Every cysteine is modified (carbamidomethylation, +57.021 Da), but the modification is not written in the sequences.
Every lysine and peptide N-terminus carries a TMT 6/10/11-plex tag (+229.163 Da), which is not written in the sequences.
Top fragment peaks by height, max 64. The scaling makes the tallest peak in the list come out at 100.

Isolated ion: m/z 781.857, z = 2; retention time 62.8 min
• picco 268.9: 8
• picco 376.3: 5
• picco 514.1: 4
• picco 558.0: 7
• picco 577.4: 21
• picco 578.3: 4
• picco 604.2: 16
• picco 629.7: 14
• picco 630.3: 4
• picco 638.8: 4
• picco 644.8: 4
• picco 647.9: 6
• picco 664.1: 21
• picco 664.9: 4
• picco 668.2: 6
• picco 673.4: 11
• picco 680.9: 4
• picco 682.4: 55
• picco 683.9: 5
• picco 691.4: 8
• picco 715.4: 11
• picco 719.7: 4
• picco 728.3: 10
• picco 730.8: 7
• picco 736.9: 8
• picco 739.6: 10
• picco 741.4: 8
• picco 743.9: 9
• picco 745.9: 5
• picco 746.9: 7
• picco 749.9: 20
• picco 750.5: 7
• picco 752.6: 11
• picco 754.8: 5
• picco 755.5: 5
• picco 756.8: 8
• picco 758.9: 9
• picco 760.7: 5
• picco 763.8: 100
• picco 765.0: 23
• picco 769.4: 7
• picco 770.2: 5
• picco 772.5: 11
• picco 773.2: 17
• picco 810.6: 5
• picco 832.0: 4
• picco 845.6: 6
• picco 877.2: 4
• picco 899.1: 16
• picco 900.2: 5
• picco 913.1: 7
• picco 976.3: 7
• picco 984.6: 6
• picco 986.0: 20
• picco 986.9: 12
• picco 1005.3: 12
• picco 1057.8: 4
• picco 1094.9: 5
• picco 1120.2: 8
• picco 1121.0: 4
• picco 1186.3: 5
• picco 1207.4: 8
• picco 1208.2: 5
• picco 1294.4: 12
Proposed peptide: FSISPDEDSSSY (very strong)
Modified residues: only the fixed ones
Molecular formula: C65[13C]4H100N13[15N]O27
Cleavages seen: 7 of 11
Protein: Sodium-coupled neutral amino acid symporter 2 (SLC38A2, Q96QD8)
Fragment annotation:
m/z 268.9: y2
m/z 558.0: y5
m/z 577.4: b3
m/z 578.3: b3 M+1
m/z 664.1: b4
m/z 664.9: b4 M+1
m/z 772.5: p-H2O++
m/z 899.1: y8
m/z 900.2: y8 M+1
m/z 986.0: y9
m/z 986.9: y9 M+1
m/z 1005.3: b7
m/z 1120.2: b8
m/z 1121.0: b8 M+1
m/z 1186.3: y11
m/z 1207.4: b9
m/z 1294.4: b10

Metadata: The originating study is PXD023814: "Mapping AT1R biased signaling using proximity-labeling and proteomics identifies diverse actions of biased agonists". The sample was taken from Homo sapiens. The sample: material: cells (streptavidin-enriched proximity-labeled proteins); genotype: doxycycline-inducible AT1R-APEX overexpression; extract: biotin-streptavidin enrichment; method: TMT multiplexed labeling, Orbitrap. The digest was prepared with trypsin. Fragmentation mode: CID. Fragment tolerance: 0.5 m/z.